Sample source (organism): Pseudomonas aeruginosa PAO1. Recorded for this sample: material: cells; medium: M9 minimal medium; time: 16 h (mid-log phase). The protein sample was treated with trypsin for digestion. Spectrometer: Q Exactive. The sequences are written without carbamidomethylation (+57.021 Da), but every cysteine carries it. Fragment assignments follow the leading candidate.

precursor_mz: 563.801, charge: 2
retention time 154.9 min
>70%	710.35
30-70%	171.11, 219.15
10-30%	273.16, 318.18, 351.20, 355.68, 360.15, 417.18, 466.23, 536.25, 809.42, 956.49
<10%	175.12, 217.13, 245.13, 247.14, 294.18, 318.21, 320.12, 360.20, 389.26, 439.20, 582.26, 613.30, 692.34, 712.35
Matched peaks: [(294.18, "y2 +FK"), (351.20, "y3 +G"), (466.23, "y4 +D"), (613.30, "y5 +F"), (710.35, "y6 +P"), (355.68, "y6^2+"), (809.42, "y7 +V"), (956.49, "y8 +F"), (171.11, "b2 +AV"), (318.18, "b3 +F"), (692.34, "y6-H2O"), (217.13, "PF-CO internal"), (219.15, "VF-CO internal"), (245.13, "PF internal"), (247.14, "VF internal"), (320.12, "FDG internal"), (360.15, "PFD internal"), (417.18, "PFDG internal")]
Call: AVFVPFDGFK
Match probability: 99%
Alternatives: none found
Monoisotopic mass: 1125.5859 Da; Bond coverage: 7 of 9; Protein match: UDP-3-O-acyl-N-acetylglucosamine deacetylase (lpxC, P47205); Position in protein: 144-153; Observed mass: 1125.587 Da; Order taken from the database: A1-V2, F9-K10